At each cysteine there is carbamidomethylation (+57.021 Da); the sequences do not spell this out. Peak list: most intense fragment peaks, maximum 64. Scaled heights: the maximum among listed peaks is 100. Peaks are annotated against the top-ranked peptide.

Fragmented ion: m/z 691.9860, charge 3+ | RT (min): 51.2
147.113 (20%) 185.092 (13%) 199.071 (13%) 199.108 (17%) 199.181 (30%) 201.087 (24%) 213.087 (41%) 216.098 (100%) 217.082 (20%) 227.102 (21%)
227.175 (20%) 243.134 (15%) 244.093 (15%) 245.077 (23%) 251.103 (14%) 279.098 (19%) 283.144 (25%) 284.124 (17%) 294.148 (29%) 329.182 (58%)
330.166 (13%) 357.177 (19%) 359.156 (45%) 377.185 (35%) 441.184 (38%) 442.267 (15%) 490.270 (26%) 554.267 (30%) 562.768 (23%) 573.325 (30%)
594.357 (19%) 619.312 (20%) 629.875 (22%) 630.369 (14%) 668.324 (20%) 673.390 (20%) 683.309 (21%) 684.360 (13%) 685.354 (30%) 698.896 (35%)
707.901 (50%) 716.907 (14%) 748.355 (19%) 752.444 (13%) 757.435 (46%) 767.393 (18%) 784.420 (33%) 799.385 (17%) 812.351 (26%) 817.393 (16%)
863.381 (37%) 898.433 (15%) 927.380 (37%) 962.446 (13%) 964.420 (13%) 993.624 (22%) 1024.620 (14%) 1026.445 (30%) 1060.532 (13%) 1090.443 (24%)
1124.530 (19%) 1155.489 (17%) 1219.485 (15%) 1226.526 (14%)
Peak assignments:
y1 +K: 147.113
y2 +M(ox): 294.148
y3 +M(ox): 441.184
y4 +L: 554.267
y5 +E: 683.309
y6 +E: 812.351
y7 +D: 927.380
y8 +Y: 1090.443
y9 +E: 1219.485
b2 +TN: 216.098
b3 +L: 329.182
b4 +L: 442.267
b6 +EN: 685.354
b7 +V: 784.420
y3-CH4SO: 377.185
y4-CH4SO: 490.270
y5-CH4SO: 619.312
y6-CH4SO: 748.355
y7-CH4SO: 863.381
y8-CH4SO: 1026.445
y9-CH4SO: 1155.489
y10-CH4SO: 1226.526
b2-NH3: 199.071
b6-NH3: 668.324
b7-NH3: 767.393
int. LEN: 357.177
Proposed peptide: TNLLENVAEYDEELM(ox)M(ox)K
Conf.: high
Other candidates: nothing close
Elemental formula: C87H140N20O34S2 | Theoretical neutral mass: 2072.9282 Da | Intensity explained: 48% | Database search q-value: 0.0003 | Source protein: Elongation factor G (fusA, A3DIZ9) | Precursor neutral mass: 2072.936 Da

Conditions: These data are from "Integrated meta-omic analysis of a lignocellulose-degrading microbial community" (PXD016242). Enzyme: trypsin. Instrument used: Q Exactive. Fragmentation used: HCD.